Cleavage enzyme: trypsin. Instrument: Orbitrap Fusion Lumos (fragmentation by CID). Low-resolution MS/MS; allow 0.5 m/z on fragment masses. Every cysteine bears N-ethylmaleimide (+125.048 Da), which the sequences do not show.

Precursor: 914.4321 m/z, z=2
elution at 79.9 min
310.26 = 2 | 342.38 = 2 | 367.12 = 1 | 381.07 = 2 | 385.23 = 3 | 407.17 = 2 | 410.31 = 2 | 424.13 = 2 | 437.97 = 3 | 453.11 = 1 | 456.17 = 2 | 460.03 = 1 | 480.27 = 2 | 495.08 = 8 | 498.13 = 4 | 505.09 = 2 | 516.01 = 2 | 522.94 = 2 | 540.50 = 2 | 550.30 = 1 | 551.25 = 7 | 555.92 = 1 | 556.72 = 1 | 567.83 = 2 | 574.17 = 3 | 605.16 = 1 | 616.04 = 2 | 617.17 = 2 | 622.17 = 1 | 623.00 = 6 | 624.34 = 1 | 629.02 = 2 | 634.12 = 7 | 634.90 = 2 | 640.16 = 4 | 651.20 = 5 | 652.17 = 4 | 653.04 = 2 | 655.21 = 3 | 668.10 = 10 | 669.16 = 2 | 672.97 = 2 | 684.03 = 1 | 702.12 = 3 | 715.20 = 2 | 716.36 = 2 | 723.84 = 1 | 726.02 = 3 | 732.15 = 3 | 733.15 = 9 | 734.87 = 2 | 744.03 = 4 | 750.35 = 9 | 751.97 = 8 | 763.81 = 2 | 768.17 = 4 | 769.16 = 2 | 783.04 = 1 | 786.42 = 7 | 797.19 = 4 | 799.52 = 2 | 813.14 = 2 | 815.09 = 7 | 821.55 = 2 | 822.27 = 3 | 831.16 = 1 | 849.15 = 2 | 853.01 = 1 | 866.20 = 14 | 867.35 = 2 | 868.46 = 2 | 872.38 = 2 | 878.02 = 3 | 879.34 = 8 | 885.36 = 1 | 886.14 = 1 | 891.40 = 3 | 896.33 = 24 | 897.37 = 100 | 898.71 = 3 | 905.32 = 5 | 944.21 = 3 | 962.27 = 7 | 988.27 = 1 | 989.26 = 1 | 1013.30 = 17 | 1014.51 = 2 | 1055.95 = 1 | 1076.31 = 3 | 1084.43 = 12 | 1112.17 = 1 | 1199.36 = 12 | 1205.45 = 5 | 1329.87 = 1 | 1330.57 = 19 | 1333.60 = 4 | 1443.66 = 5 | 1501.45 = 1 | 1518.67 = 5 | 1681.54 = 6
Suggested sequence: LAAEIMDAFNEQGGAYK [near certain, 99%]
Modifications: none
Molecular formula: C80H122N20O27S
Error: -0.7 ppm
Matched intensity: 34%
Cleavages seen: 13 of 16
Residues the ladder does not order: L1-A2, A3-E4, G14-A15
What each peak is:
ion	m/z
b4	385.23
y4	437.97
y5	495.08
b5	498.13
y6	623.00
b6	629.02
b7	744.03
b8-H2O	797.19
b8	815.09
y15²⁺	822.27
y8	866.20
y8 isotope	867.35
p-H2O²⁺	905.32
b9-H2O	944.21
b9	962.27
y9	1013.30
b10	1076.31
y10	1084.43
y11	1199.36
b11	1205.45
y12	1330.57
b12	1333.60
y13	1443.66
b15	1518.67
b16	1681.54